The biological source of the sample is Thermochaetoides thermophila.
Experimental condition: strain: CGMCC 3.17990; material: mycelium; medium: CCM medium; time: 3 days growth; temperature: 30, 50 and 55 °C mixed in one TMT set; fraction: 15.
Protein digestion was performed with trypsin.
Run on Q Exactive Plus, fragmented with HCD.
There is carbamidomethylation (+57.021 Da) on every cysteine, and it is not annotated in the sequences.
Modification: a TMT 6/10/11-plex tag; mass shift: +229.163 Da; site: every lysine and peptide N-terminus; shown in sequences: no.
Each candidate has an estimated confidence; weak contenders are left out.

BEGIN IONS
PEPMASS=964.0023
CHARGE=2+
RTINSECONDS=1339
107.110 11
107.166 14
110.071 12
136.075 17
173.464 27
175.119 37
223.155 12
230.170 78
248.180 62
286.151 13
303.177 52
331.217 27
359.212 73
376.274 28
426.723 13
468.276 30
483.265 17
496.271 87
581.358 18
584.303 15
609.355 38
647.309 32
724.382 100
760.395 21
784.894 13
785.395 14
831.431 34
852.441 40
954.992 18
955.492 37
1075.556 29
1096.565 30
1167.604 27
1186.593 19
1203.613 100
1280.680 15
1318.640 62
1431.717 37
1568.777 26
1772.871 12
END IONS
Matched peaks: 110.07: H immonium | 175.12: y1 | 230.17: cleaved tag | 286.15: y2-NH3 | 303.18: y2 | 331.22: a1 | 359.21: b1 | 468.28: a2 | 496.27: b2 | 581.36: a3 | 584.30: b8 2+ | 609.36: b3 | 647.31: y6 | 724.38: b4 | 760.40: y7 | 784.89: y14 2+ | 785.40: y14 2+ M+1 | 831.43: y8 | 852.44: b5 | 954.99: parent-H2O 2+ | 955.49: parent-NH3 2+ | 1075.56: y10 | 1096.57: b7 | 1167.60: b8 | 1186.59: y11-NH3 | 1203.61: y11 | 1280.68: b9 | 1318.64: y12 | 1431.72: y13 | 1568.78: y14
Candidates:
#1 EHIDQLMALGASEQR - 0.99
Modified residues: only the fixed ones
Chemical formula: C78[13C]4H136N23[15N]O27S
Share of listed intensity explained: 84%
Cleavages seen: 10 of 14
Protein: DNA damage-inducible protein 1 (CTHT_0029630, G0S8E8)
Residues: 471-485
Taxon: Chaetomium thermophilum
Precursor neutral mass: 1925.990 Da